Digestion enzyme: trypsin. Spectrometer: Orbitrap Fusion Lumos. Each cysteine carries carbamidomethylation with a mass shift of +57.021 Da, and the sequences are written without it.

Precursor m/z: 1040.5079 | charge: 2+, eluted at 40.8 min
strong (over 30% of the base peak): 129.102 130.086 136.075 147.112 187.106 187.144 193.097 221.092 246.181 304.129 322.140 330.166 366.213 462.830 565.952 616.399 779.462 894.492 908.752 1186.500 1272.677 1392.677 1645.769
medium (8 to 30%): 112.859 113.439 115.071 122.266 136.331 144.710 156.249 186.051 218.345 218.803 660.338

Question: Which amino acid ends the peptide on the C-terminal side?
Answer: Lysine, i.e. K.

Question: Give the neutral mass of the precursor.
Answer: The value is 2079.001 Da, the product of (m/z − 1.00728) and 2.

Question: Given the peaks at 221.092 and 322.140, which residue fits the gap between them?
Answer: They sit 101.048 apart, and that matches threonine (T) (residue mass 101.048).

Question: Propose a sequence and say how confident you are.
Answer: GYTIDEESYKDYGLTVVK (confidence 99%)

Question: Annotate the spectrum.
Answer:
147.112  y1
246.181  y2
616.399  y6
779.462  y7
894.492  y8
1272.677  y11
1645.769  y14
221.092  b2
322.140  b3
129.102  y1-H2O
130.086  y1-NH3
304.129  b3-H2O
193.097  a2
330.166  int. TID
136.075  immonium Y

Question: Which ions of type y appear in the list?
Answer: y1, y2, y6, y7, y8, y11 and y14.

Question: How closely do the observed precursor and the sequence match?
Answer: By calculation the m/z is 1040.5097, which means an error of -1.7 ppm.

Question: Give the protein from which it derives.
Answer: Peptidase (PIOMA14_I_0531, A0A0S3UHS4), residues 452 to 469; the same sequence is also encoded elsewhere (other genes: 12).